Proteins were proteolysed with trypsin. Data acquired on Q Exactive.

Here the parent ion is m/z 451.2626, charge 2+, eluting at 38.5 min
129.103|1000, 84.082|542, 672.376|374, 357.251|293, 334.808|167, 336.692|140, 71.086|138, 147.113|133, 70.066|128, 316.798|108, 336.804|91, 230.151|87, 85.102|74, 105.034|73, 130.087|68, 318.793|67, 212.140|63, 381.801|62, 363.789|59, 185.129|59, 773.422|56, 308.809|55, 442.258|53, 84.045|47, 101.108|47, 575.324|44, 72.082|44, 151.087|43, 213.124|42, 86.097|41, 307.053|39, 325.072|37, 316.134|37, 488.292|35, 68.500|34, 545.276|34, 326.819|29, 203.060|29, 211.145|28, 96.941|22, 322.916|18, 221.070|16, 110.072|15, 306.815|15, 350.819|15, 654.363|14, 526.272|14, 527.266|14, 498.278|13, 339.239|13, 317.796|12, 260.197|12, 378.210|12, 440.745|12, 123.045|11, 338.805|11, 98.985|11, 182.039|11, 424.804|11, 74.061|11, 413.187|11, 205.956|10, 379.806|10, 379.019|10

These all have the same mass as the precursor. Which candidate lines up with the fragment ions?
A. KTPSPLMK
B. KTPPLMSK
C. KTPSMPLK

Candidate C, KTPSMPLK.

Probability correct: 99%
Labelled peaks: 147.11 is y1 | 260.20 is y2 | 357.25 is y3 | 488.29 is y4 | 575.32 is y5 | 672.38 is y6 | 336.69 is y6^2 | 773.42 is y7 | 230.15 is b2 | 545.28 is b5 | 378.21 is b7^2 | 129.10 is y1-H2O | 130.09 is y1-NH3 | 339.24 is y3-H2O | 654.36 is y6-H2O | 212.14 is b2-H2O | 213.12 is b2-NH3 | 527.27 is b5-H2O | 101.11 is a1 | 442.26 is parent-H2O^2 | 316.13 is internal PSM | 413.19 is internal PSMP | 526.27 is internal PSMPL | 70.07 is immonium P | 74.06 is immonium T | 84.08 is immonium K-NH3 | 86.10 is immonium L/I